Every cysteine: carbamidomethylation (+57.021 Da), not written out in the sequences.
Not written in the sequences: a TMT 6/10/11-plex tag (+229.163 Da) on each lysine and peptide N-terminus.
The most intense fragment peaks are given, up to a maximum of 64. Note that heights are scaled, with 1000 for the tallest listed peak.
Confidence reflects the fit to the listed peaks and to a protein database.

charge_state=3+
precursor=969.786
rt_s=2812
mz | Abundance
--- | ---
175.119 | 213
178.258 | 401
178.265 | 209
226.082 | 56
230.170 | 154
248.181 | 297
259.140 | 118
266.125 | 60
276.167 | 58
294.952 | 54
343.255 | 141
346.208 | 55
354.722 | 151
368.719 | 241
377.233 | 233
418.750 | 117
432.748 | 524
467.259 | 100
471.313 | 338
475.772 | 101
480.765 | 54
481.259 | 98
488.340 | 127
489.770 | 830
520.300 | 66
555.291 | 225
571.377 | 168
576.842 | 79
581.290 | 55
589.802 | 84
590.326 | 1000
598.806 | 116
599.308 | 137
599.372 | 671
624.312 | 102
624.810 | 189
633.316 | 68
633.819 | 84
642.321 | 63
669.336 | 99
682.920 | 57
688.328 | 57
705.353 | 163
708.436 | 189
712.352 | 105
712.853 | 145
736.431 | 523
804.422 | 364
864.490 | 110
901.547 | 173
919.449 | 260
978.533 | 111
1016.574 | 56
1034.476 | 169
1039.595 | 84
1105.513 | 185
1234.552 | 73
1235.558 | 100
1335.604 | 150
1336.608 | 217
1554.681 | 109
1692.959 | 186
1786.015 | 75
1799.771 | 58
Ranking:
1. LQQHQNMSSASMTEADDVDGGSLTR (confident)
Mods: only the fixed ones; Chemical formula: C113[13C]4H192N35[15N]O46S2; Intensity explained: 72%; Bonds covered: 19 of 24; Order taken from the database: A10-M12, G20-L23
Matched peaks: 175.119 y(1), 230.170 cleaved tag, 259.140 y(2)-17, 266.125 int(QH), 276.167 y(2), 343.255 b(1), 368.719 b(4)^2+, 432.748 b(5)^2+, 471.313 b(2), 480.765 b(6)-18^2+, 481.259 b(6)-17^2+, 489.770 b(6)^2+, 555.291 b(7)^2+, 571.377 a(3), 589.802 b(8)-18^2+, 590.326 y(6), 598.806 b(8)^2+, 599.308 b(8)^2+ isotope, 599.372 b(3), 633.316 b(9)-18^2+, 633.819 b(9)-18^2+ isotope, 642.321 b(9)^2+, 688.328 y(7)-17, 705.353 y(7), 708.436 a(4), 712.352 b(11)-18^2+, 712.853 b(11)-18^2+ isotope, 736.431 b(4), 804.422 y(8), 864.490 b(5), 919.449 y(9), 978.533 b(6), 1034.476 y(10), 1105.513 y(11), 1234.552 y(12), 1235.558 y(12) isotope, 1335.604 y(13), 1336.608 y(13) isotope

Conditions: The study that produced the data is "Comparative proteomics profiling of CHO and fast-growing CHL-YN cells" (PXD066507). Origin (species): Cricetulus griseus. The sample: tmt channels: CHO-K1-IgG cells, CHL-YN-IgG cells, lung tissue (triplicates); fraction: 23. The peptides come from proteins digested with trypsin. Fragmentation: HCD; instrument: Orbitrap Fusion Lumos.